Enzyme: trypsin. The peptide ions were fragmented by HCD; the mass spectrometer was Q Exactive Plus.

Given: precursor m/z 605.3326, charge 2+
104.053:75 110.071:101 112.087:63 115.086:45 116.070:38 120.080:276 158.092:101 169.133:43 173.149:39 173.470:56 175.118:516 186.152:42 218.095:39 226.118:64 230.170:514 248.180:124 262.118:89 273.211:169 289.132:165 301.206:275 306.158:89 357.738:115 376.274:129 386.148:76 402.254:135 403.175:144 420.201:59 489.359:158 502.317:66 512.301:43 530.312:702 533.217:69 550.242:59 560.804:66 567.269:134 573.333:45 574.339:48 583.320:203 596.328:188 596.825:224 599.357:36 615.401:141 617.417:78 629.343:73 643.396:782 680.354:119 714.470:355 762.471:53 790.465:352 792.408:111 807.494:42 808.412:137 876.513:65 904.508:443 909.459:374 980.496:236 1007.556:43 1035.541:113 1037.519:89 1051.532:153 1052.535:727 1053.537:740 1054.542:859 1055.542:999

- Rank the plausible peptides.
  [TMT6plex]-ATQIFNMR
Assignment confidence: secure
Could also be: none close

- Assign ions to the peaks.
  643.40 b4+, 530.31 b3+, 175.12 y1+, 230.17 tag ion, 904.51 b6+, 909.46 y7+, 790.47 b5+, 120.08 Imm-F, 301.21 b1+, 596.83 parent-NH3++, 596.33 parent-H2O++, 273.21 a1+, 289.13 y2-NH3+, 403.18 y3-NH3+, 615.40 a4+, 808.41 y6+, 402.25 b2+, 567.27 y4+, 680.35 y5+, 1035.54 b7+, 158.09 y1-NH3+, 262.12 FN internal, 306.16 y2+, 104.05 Imm-M, 502.32 a3+, 876.51 a6+, 112.09 Imm-R-NH3, 550.24 y4-NH3+, 420.20 y3+, 762.47 a5+, 1007.56 a7+, 512.30 b3-H2O+